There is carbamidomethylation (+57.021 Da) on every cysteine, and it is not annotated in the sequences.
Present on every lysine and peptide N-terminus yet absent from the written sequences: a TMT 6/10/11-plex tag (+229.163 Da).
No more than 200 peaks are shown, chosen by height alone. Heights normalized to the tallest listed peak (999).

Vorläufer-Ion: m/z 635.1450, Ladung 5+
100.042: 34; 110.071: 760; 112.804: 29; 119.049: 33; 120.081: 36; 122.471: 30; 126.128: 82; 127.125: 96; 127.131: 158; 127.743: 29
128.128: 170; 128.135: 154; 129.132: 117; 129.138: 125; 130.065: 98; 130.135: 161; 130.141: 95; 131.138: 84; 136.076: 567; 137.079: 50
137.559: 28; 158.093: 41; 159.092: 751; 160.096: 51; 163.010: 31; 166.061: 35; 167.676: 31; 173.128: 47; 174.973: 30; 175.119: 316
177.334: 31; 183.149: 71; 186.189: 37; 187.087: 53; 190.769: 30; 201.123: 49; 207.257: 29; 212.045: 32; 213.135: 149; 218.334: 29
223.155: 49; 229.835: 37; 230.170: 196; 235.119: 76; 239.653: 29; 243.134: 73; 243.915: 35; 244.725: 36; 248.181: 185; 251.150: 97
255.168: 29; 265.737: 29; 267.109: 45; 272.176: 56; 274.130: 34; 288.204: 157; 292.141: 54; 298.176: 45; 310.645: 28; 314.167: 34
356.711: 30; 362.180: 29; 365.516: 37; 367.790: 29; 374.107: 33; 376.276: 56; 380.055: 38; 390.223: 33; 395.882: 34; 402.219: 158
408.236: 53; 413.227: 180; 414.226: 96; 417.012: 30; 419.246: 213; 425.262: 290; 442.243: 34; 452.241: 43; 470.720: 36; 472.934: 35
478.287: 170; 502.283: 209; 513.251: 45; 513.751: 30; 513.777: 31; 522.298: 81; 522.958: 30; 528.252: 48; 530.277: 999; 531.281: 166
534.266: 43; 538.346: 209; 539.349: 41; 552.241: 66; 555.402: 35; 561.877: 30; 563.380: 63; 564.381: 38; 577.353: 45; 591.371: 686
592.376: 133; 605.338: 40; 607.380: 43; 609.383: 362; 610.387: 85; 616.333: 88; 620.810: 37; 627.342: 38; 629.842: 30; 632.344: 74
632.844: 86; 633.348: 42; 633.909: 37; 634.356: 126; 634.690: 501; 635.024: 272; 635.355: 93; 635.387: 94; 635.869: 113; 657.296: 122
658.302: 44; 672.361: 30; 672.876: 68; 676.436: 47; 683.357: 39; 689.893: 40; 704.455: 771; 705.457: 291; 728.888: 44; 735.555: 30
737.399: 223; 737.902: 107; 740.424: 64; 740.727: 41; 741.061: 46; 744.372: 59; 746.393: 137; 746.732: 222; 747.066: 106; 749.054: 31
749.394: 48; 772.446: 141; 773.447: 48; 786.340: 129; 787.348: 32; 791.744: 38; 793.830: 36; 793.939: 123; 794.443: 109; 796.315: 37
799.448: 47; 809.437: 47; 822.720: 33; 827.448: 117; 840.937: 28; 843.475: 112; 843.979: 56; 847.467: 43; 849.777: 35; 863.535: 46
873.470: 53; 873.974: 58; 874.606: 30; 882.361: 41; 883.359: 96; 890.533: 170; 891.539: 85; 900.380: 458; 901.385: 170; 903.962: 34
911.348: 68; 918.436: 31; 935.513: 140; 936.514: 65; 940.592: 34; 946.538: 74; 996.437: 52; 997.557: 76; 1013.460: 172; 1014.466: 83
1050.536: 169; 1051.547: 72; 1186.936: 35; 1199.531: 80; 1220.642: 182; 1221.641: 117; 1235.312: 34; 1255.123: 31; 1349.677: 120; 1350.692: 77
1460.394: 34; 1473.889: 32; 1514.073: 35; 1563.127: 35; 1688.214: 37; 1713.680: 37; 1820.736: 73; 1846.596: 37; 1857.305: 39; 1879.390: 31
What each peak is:
175.119	y(1)+
288.204	y(2)+
425.262	y(3)+
213.135	y(3)++
538.346	y(4)+
609.383	y(5)+
772.446	y(6)+
935.513	y(7)+
1050.536	y(8)+
1220.642	y(10)+
1349.677	y(11)+
402.219	b(2)+
530.277	b(3)+
827.448	b(6)+
997.557	b(8)+
616.333	b(10)++
672.876	b(11)++
737.399	b(12)++
793.939	b(13)++
843.475	b(14)++
746.393	b(19)+++
158.093	y(1)-NH3+
408.236	y(3)-NH3+
513.251	b(3)-NH3+
809.437	b(6)-H2O+
728.888	b(12)-NH3++
502.283	a(3)+
799.448	a(6)+
173.128	internal-LS-CO
201.123	internal-LS
223.155	internal-HI-CO
235.119	internal-PH
243.134	internal-IE
251.150	internal-HI
267.109	internal-HE
292.141	internal-GPH
298.176	internal-PLS
110.071	Imm-H
136.076	Imm-Y
230.170	cleaved tag
126.128	tag reporter
127.125	tag reporter
127.131	tag reporter
128.128	tag reporter
128.135	tag reporter
129.132	tag reporter
129.138	tag reporter
130.135	tag reporter
130.141	tag reporter
131.138	tag reporter
137.079	Imm-Y isotope
531.281	b(3)+ isotope
539.349	y(4)+ isotope
610.387	y(5)+ isotope
737.902	b(12)++ isotope
746.732	b(19)+++ isotope
747.066	b(19)+++ 2nd isotope
773.447	y(6)+ isotope
794.443	b(13)++ isotope
843.979	b(14)++ isotope
936.514	y(7)+ isotope
1051.547	y(8)+ isotope
1221.641	y(10)+ isotope
1350.692	y(11)+ isotope
Peptide: DGQPLSLGPHIEIVHEGLDYYALHIR, probability 90%
Modifications: only the fixed ones; Monoisotopic mass: 3170.6716 Da; Explained intensity: 47%; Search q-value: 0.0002; From protein: Titin (Ttn, A2ASS6); Location: 33619-33644; Precursor neutral mass: 3170.689 Da; Order not shown by the fragments: D1-G2, P4-S6, L7-G8, P9-H10, G17-L18

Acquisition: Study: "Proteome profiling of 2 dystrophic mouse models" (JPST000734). Derived from Mus musculus. Conditions of this sample: strain: C57BL/6 background; material: tibialis anterior muscle; health: mixed: healthy and Duchenne muscular dystrophy models; time: 16 weeks of age; multiplexed genotypes: wild type, mdx, mdx52 (3 mice each). The protease here was trypsin. Spectra were acquired by HCD fragmentation; the instrument was Q Exactive.